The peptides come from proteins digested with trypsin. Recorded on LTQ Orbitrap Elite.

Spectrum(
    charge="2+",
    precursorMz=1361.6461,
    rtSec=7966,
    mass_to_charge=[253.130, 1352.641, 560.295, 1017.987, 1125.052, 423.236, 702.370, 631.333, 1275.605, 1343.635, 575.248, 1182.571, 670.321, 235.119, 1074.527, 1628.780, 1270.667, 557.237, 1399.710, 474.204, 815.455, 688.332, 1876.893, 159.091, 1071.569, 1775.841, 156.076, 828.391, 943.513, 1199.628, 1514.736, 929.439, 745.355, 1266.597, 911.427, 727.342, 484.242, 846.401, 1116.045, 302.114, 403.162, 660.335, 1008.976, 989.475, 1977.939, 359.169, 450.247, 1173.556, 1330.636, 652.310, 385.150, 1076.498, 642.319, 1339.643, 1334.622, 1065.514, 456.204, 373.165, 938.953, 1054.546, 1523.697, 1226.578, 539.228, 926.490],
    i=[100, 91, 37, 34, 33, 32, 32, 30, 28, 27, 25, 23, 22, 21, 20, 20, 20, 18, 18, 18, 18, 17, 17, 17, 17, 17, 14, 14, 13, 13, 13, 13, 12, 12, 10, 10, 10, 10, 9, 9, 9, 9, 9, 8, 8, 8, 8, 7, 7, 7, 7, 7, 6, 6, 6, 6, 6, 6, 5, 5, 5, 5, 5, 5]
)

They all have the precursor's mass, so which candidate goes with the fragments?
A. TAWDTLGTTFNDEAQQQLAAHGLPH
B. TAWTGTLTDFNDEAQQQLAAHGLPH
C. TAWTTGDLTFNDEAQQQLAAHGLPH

Choose A, TAWDTLGTTFNDEAQQQLAAHGLPH. Ion matches (b and y): 30 for A, 18 for B and 21 for C.

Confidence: 0.99
Peak assignments:
mz,ion
253.130,y2
1352.641,precursor-H2O++
560.295,y5
1017.987,y19++
1125.052,y21++
423.236,y4
702.370,y7
631.333,y6
1275.605,y23++
575.248,b5
1182.571,y22++
670.321,b6-H2O
235.119,y2-H2O
1074.527,y20++
1628.780,y15
1270.667,y12
557.237,b5-H2O
1399.710,y13
474.204,b4
815.455,y8
688.332,b6
1876.893,y17
159.091,immonium W
1071.569,y10
1775.841,y16
156.076,y1
828.391,b8-H2O
943.513,y9
1199.628,y11
1514.736,y14
929.439,b9-H2O
745.355,b7
1266.597,y23-H2O++
727.342,b7-H2O
846.401,b8
1116.045,y21-H2O++
302.114,int. WD
403.162,int. WDT
660.335,a6
1008.976,y19-H2O++
989.475,y18++
1977.939,y18
359.169,b3
1173.556,y22-H2O++
385.150,int. WDT-H2O
1076.498,b10-H2O
1065.514,y20-H2O++
938.953,y17++
1054.546,y10-NH3
1226.578,b23-H2O++
926.490,y9-NH3